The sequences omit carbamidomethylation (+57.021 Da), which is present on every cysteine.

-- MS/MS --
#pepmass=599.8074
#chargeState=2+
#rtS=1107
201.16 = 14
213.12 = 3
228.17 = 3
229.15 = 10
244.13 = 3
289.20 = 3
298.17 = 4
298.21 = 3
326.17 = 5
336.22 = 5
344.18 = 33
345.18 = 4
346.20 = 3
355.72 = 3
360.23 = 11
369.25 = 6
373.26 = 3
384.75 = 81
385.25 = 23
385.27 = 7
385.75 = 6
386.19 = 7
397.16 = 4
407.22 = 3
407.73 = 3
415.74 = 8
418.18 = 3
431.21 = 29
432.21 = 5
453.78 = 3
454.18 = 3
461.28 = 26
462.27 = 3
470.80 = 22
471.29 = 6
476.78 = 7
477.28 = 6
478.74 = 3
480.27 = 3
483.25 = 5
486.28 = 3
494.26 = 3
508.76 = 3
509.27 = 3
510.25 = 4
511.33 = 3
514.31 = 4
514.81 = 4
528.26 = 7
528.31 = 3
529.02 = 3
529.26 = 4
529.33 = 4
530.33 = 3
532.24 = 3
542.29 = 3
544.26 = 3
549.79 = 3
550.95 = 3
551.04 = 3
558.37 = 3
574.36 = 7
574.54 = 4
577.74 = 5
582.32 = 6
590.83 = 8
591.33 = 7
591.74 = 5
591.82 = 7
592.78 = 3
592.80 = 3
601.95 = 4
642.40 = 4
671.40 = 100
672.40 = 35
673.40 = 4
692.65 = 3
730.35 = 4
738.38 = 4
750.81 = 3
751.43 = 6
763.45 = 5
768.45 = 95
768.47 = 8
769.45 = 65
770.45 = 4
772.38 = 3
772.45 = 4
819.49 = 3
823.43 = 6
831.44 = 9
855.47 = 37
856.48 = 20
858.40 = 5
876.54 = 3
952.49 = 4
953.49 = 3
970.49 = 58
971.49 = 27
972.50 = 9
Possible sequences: {"DIDSPPITARN": 0.99}
Precursor error: +1.1 ppm
Intensity explained: 60%
From protein: Pyruvate kinase PKM (PKM, P14618)
Protein positions: 34-44
Taxon: Homo sapiens
Precursor neutral mass: 1197.600 Da
Labelled peaks: a2+ = 201.16; b2+ = 229.15; y2+ = 289.20; b3-H2O+ = 326.17; b3+ = 344.18; y3+ = 360.23; y7++ = 384.75; b4+ = 431.21; b4+ isotope = 432.21; y4+ = 461.28; y4+ isotope = 462.27; b5-H2O+ = 510.25; b5+ = 528.26; y5+ = 574.36; y6+ = 671.40; y6+ isotope = 672.40; b7+ = 738.38; y7-NH3+ = 751.43; y7+ = 768.45; y8+ = 855.47; y8+ isotope = 856.48; y9-H2O+ = 952.49; y9+ = 970.49; y9+ isotope = 971.49

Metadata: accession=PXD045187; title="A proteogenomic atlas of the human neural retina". The sample was sourced from Homo sapiens. Conditions of this sample: material: neural retina; clinical group: healthy (no visual impairment). The proteins were cleaved with chymotrypsin. Instrument | timsTOF Pro 2. Fragments were measured at unit resolution, so match them within 0.5 m/z.